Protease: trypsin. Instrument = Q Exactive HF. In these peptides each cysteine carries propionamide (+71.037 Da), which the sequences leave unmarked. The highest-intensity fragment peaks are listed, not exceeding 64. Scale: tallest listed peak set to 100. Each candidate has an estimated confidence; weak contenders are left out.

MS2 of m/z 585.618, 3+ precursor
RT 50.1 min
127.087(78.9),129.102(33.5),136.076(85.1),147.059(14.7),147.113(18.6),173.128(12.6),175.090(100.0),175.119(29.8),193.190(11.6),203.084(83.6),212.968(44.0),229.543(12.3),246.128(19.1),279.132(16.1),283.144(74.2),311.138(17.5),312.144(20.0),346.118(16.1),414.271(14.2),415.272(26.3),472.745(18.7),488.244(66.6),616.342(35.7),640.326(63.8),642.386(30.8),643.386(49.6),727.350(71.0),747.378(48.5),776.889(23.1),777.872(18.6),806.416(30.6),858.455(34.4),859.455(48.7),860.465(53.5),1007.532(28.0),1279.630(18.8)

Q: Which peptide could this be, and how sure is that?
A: AMVCGNTFLMKPSER 99%

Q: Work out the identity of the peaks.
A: [(175.119, "y1"), (488.244, "y4"), (616.342, "y5"), (747.378, "y6"), (860.465, "y7"), (1007.532, "y8"), (1279.630, "y11"), (640.326, "y11 2+"), (727.350, "y12 2+"), (776.889, "y13 2+"), (203.084, "b2"), (175.090, "a2"), (346.118, "CGN internal")]

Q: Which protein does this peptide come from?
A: Methylmalonate-semialdehyde/malonate-semialdehyde dehydrogenase [acylating], mitochondrial (ALDH6A1, Q07536), residues 201 to 215.

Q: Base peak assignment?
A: The peak at m/z 175.090 belongs to a2, i.e. the first 2 residues (AM), charge 1+, minus CO.